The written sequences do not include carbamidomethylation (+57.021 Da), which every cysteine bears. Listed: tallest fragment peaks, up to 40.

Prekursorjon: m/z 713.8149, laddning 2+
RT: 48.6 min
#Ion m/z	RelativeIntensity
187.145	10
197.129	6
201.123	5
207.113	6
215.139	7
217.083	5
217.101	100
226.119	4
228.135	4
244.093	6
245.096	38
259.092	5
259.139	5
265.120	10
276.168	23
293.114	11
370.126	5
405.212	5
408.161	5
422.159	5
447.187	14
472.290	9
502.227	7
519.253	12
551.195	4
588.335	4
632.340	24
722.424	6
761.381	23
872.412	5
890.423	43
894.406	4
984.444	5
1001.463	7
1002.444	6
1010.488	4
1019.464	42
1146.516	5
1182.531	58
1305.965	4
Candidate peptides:
- [+26.0157]-SMYEEEINETR (80%)
Peak annotations: 217.101 [a2], 1182.531 [y9], 890.423 [y7], 1019.464 [y8], 245.096 [b2], 632.340 [y5], 276.168 [y2], 761.381 [y6], 519.253 [y4], 293.114 [YE internal], 265.120 [YE-CO internal], 502.227 [y4-NH3], 1001.463 [y8-H2O], 244.093 [NE internal], 1002.444 [y8-NH3], 408.161 [b3], 259.139 [y2-NH3], 422.159 [YEE internal], 405.212 [y3], 872.412 [y7-H2O], 259.092 [EE internal], 228.135 [IN internal]

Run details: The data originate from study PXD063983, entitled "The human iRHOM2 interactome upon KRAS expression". Species of origin: Homo sapiens. Cleavage enzyme: trypsin. Instrument: Q Exactive (fragmentation by HCD).